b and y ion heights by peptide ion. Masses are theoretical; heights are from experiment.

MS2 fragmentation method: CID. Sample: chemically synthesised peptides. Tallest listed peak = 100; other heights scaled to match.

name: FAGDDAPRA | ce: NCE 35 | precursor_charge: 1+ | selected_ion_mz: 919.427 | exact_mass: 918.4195
276.1343 [1] "b3"
343.2088 [18] "y3"
414.2459 [100] "y4"
506.1881 [1] "b5"
529.2729 [53] "y5"
577.2253 [2] "b6"
644.2998 [1] "y6"
701.3213 [4] "y7"
772.3584 [3] "y8"
830.3792 [14] "b8"

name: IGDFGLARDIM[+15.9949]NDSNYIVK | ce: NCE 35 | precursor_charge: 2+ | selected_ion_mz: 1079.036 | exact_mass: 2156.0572
359.2653 [4] "y3"
433.2082 [1] "b4"
473.2431 [1] "b9++"
490.2296 [2] "b5"
522.3286 [4] "y4"
550.2581 [1] "y9++"
603.3028 [2] "b11++"
603.3137 [2] "b6"
606.8001 [1] "y10++"
636.3715 [2] "y5"
660.3243 [3] "b12++"
664.3135 [1] "y11++"
674.3508 [2] "b7"
717.8377 [8] "b13++"
723.4036 [38] "y6"
742.3641 [2] "y12++"
761.3538 [3] "b14++"
777.8827 [4] "y13++"
818.3752 [11] "b15++"
830.4519 [5] "b8"
834.4247 [6] "y14++"
838.4305 [5] "y7"
899.9069 [42] "b16++"
936.4697 [100] "y16++"
945.4789 [19] "b9"
952.4734 [7] "y8"
956.4489 [8] "b17++"
993.9831 [9] "y17++"
1005.9831 [7] "b18++"
1022.4938 [1] "y18++"
1058.5629 [11] "b10"
1099.5088 [3] "y9"
1205.5983 [8] "b11"
1212.5929 [9] "y10"
1319.6412 [5] "b12"
1327.6199 [3] "y11"
1434.6682 [40] "b13"
1483.7209 [1] "y12"
1521.7002 [3] "b14"
1554.7581 [1] "y13"
1635.7432 [6] "b15"
1667.8422 [1] "y14"
1724.8636 [1] "y15"
1798.8065 [6] "b16"
1911.8905 [10] "b17"

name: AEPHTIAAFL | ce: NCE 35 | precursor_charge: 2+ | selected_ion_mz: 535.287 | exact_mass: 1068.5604
201.0870 [7] "b2"
279.1703 [36] "y2"
298.1397 [1] "b3"
325.1689 [1] "b6++"
350.2074 [4] "y3"
360.6874 [1] "b7++"
386.7213 [1] "y7++"
396.2060 [3] "b8++"
421.2445 [7] "y4"
435.1987 [15] "b4"
435.2476 [15] "y8++"
469.7402 [100] "b9++"
635.3763 [1] "y6"
649.3304 [10] "b6"
720.3675 [11] "b7"
772.4352 [1] "y7"
791.4046 [51] "b8"
869.4880 [20] "y8"
938.4730 [27] "b9"